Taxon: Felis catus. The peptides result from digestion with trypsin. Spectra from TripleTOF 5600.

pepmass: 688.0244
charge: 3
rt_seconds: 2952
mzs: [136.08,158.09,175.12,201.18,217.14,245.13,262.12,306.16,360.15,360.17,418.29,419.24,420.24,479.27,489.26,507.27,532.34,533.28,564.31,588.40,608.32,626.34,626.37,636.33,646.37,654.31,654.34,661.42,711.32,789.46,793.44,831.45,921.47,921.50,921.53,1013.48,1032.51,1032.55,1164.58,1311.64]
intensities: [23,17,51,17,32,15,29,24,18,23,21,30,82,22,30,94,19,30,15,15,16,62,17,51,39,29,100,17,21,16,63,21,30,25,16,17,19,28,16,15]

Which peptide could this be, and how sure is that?
[iTRAQ8plex]-DSFPFDQQFNILMR
Probability correct: 99%

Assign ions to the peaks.
175.12 = y1, 306.16 = y2, 419.24 = y3, 646.37 = y5, 793.44 = y6, 921.50 = y7, 1164.58 = y9, 1311.64 = y10, 420.24 = b1, 507.27 = b2, 654.34 = b3, 1013.48 = b6, 158.09 = y1-NH3, 1032.55 = y8-NH3, 489.26 = b2-H2O, 636.33 = b3-H2O, 626.34 = a3, 217.14 = LM-CO internal, 245.13 = LM internal

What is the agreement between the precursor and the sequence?
The error is +10.5 ppm, given a calculated m/z of 688.0172.